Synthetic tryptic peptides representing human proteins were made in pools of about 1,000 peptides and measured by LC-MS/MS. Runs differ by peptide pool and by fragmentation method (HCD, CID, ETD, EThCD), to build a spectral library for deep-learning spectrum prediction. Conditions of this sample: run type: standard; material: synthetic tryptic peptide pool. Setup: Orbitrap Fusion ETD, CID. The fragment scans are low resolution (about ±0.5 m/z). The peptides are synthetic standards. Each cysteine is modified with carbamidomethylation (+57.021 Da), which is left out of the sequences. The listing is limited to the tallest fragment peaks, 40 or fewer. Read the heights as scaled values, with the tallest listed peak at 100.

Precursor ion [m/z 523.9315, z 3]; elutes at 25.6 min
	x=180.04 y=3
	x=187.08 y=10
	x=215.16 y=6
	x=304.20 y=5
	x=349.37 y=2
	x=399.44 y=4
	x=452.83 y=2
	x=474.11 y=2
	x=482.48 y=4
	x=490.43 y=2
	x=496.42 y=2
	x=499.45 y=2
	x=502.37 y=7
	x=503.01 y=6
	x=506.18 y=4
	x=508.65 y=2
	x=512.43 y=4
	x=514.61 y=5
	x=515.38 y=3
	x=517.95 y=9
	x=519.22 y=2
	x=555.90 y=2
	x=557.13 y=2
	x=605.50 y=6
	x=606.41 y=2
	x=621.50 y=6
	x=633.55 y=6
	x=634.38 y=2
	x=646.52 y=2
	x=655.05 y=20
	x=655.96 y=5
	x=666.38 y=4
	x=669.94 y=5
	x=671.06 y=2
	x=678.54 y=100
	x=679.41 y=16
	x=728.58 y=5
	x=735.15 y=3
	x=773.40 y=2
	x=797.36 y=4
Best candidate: TLNKQGMMM[+15.9949]SIATK [fairly high]
Mass error: +0.1 ppm
Matched intensity: 53%
Bonds covered: 5 of 13
Order not shown by the fragments: K4-M7, M9-K14
Labelled peaks: 187.08: a2; 215.16: b2; 399.44: y7++; 502.37: y5-NH3; 621.50: y11++; 666.38: y6; 678.54: y12++; 735.15: y13++; 773.40: b7; 797.36: y7